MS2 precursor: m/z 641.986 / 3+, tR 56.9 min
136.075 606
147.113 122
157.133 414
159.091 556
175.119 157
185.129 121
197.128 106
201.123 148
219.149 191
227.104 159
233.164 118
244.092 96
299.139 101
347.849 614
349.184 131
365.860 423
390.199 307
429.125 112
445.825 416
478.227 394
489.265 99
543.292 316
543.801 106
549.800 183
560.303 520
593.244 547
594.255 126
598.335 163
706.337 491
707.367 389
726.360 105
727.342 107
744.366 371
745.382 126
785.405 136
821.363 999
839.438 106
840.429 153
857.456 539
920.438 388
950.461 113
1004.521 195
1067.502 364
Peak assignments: 175.119 is y1 +R; 349.184 is y3 +SS; 478.227 is y4 +E; 706.337 is y6 +LD; 821.363 is y7 +D; 920.438 is y8 +V; 1067.502 is y9 +F; 543.292 is b4; 744.366 is b6 +NS; 857.456 is b7 +I; 1004.521 is b8 +F; 726.360 is b6-H2O; 727.342 is b6-NH3; 839.438 is b7-H2O; 840.429 is b7-NH3; 201.123 is int(SI); 244.092 is int(EN); 159.091 is W immonium
Leading candidate: KVWENSIFVDLDESSR
Certainty: almost certain, 99%
Bond coverage: 9 of 15; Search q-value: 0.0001; Species: Saccharomyces cerevisiae; Measured neutral mass: 1922.936 Da; Order not fixed by the main ion series: K1-E4, N5-S6, L11-D12

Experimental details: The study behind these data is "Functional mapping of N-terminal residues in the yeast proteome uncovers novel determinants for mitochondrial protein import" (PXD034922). The analysed material came from Saccharomyces cerevisiae. Sample details: strain: BY4741; material: cells; genotype: ARD1-protein A tagged; treatment: bait Ard1p (NatA); extract: IgG affinity purification of translating ribosomes (sel-TRAP). Cleavage enzyme: trypsin. Mass spectrometer: Q Exactive. Fragmentation method: HCD.